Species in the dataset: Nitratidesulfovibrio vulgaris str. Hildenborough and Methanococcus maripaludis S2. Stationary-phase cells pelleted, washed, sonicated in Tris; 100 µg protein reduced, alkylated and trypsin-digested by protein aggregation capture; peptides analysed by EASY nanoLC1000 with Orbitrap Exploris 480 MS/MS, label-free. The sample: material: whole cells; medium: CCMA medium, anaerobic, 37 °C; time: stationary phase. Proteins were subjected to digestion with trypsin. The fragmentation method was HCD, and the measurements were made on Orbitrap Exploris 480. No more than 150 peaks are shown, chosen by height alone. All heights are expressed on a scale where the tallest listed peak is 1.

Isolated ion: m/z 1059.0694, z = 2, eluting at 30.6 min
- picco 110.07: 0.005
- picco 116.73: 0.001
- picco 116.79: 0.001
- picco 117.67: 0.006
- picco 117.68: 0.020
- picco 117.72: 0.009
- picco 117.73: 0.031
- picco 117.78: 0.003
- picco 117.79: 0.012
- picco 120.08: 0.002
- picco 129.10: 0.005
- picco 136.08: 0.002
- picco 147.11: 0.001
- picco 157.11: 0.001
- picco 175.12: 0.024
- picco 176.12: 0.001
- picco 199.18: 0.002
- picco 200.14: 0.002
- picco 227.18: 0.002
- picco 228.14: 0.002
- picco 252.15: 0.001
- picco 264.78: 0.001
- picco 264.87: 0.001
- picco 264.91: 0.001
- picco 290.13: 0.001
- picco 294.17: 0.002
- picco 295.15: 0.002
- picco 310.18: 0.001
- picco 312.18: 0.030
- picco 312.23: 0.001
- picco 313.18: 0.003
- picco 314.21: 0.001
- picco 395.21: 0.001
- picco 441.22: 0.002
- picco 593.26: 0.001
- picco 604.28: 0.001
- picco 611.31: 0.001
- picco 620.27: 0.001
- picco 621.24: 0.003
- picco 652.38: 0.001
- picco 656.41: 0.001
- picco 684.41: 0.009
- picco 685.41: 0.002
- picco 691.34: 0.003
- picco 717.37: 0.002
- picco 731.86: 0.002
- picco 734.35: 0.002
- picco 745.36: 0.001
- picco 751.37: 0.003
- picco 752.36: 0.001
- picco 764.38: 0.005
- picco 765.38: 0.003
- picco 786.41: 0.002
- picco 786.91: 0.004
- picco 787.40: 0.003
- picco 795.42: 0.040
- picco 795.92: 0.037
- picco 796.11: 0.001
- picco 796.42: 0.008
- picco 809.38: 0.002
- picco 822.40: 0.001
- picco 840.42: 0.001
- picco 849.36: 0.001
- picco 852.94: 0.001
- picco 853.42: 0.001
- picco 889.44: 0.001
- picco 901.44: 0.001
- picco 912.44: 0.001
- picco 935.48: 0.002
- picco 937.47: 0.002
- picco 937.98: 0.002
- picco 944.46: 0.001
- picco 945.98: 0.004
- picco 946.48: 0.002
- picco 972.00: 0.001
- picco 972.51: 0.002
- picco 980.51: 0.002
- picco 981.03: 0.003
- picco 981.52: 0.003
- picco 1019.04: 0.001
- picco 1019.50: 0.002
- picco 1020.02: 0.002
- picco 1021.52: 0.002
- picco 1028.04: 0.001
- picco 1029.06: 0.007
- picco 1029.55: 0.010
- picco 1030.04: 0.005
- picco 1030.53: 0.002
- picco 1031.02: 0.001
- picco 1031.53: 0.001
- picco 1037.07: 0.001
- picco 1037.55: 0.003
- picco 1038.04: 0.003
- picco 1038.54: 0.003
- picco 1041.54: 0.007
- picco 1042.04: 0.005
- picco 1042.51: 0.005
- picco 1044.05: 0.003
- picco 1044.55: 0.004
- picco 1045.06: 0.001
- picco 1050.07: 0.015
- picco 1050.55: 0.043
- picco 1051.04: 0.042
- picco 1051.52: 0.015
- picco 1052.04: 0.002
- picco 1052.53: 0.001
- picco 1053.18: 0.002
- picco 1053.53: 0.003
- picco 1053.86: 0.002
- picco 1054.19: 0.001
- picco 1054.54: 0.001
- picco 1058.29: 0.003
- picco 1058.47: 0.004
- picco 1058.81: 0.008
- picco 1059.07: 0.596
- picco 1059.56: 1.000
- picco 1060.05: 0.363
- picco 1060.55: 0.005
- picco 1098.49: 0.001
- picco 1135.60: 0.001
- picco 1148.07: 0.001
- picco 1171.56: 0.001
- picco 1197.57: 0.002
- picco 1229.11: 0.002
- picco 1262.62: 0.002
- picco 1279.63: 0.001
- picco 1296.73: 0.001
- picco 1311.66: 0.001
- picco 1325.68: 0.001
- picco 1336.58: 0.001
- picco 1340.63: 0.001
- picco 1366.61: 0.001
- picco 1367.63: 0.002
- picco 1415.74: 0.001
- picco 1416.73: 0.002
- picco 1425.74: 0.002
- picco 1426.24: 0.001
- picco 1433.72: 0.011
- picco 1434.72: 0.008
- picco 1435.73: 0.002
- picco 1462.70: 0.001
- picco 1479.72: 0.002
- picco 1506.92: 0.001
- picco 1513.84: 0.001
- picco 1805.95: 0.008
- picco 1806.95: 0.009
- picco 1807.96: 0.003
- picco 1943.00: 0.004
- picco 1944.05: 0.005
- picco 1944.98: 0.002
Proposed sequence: LLSVDRPGSGSILAFYEHR [high]
Modifications: none
Calculated mass: 2116.1065 Da
Explained intensity: 73%
Bond coverage: 12 of 18
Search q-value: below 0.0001
Observed mass: 2116.124 Da
Order taken from the database: V4-D5, P7-G10, S11-I12
Fragment matches:
110.07 imm H
120.08 imm F
136.08 imm Y
157.11 y1-H2O
175.12 y1
176.12 y1 isotope
199.18 a2
227.18 b2
294.17 y2-H2O
295.15 y2-NH3
312.18 y2
313.18 y2 isotope
314.21 b3
441.22 y3
604.28 y4
656.41 a6
684.41 b6
685.41 b6 isotope
717.37 y13²⁺
751.37 y5
786.41 y14-H2O²⁺
786.91 y14-NH3²⁺
795.42 y14²⁺
795.92 y14²⁺ isotope
796.42 y14²⁺ 2nd isotope
822.40 y6
935.48 y7
937.47 y17-NH3²⁺
937.98 y17-NH3²⁺ isotope
945.98 y17²⁺
946.48 y17²⁺ isotope
972.00 b18²⁺
1050.07 precursor-H2O²⁺
1050.55 precursor-NH3²⁺
1059.07 precursor²⁺
1059.56 precursor²⁺ isotope
1135.60 y9
1262.62 y11-NH3
1433.72 y13
1434.72 y13 isotope
1435.73 y13 2nd isotope
1513.84 b15
1805.95 b17
1806.95 b17 isotope
1807.96 b17 2nd isotope
1943.00 b18